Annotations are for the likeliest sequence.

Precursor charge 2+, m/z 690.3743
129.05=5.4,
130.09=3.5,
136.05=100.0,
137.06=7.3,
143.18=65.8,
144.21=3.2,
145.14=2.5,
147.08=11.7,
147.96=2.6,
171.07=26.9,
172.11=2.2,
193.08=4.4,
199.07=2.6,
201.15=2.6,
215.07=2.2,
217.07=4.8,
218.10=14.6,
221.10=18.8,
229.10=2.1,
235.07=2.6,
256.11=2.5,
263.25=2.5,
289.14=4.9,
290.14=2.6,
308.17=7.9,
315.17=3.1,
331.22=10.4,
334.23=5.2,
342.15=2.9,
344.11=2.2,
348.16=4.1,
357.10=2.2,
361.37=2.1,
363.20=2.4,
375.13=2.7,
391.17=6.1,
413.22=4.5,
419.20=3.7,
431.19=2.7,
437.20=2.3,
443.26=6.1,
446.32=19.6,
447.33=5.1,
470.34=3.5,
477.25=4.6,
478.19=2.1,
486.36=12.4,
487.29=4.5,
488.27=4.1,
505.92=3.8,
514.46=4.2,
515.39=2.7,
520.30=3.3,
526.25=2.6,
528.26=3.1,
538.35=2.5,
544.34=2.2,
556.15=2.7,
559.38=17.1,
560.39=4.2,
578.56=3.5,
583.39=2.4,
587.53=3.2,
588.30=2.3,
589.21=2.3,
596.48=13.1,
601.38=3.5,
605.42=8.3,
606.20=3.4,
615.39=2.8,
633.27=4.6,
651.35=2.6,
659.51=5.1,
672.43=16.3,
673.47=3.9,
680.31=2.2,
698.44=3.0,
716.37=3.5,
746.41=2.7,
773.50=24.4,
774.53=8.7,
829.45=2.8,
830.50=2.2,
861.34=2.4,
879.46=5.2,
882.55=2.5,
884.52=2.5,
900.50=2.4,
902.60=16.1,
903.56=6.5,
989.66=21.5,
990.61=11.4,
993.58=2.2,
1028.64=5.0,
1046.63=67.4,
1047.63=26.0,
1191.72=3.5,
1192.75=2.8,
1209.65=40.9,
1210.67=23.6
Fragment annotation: [(136.05, "imm(Y)"), (143.18, "a2"), (147.08, "y1"), (171.07, "b2"), (201.15, "y2-NH3"), (218.10, "y2"), (331.22, "y3"), (334.23, "b3"), (363.20, "a4"), (391.17, "b4"), (446.32, "y4"), (447.33, "y4 M+1"), (486.36, "y9-H2O^2"), (559.38, "y5"), (560.39, "y5 M+1"), (596.48, "y11-H2O^2"), (605.42, "y11^2"), (672.43, "y6"), (673.47, "y6 M+1"), (680.31, "a7"), (773.50, "y7"), (774.53, "y7 M+1"), (884.52, "y8-H2O"), (902.60, "y8"), (903.56, "y8 M+1"), (989.66, "y9"), (990.61, "y9 M+1"), (1028.64, "y10-H2O"), (1046.63, "y10"), (1047.63, "y10 M+1"), (1191.72, "y11-H2O"), (1192.75, "y11-H2O M+1"), (1209.65, "y11"), (1210.67, "y11 M+1")]
Top candidate: AVYGSETLLDIAK [99%]
PTMs: none; Molecular formula: C62H102N14O21; Error: -0.3 ppm; Bonds covered: 11 of 12; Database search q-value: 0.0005; Protein match: 3-dehydroquinate dehydratase (aroQ, B8I3C9); Residues the ladder does not order: A1-V2

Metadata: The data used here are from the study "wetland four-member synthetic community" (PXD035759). A four-species synthetic wetland community (cellulolytic fermenter, sulfate reducer, hydrogenotrophic and acetoclastic methanogens) was grown on cellulose for 7 days, with or without daily sulfate addition, to study cross-feeding and the response to sulfate intrusion. Conditions of this sample: organism: Ruminiclostridium cellulolyticum + Desulfovibrio vulgaris + Methanospirillum hungatei + Methanosaeta concilii; strain: H10 + Hildenborough + JF-1 + GP6; material: cells (quad-culture cell pellet); medium: modified VM medium with 10 g/L cellulose. The digesting enzyme was trypsin. MS2 spectra: HCD, acquired on LTQ Orbitrap Elite. Fragments were measured at unit resolution, so match them within 0.5 m/z.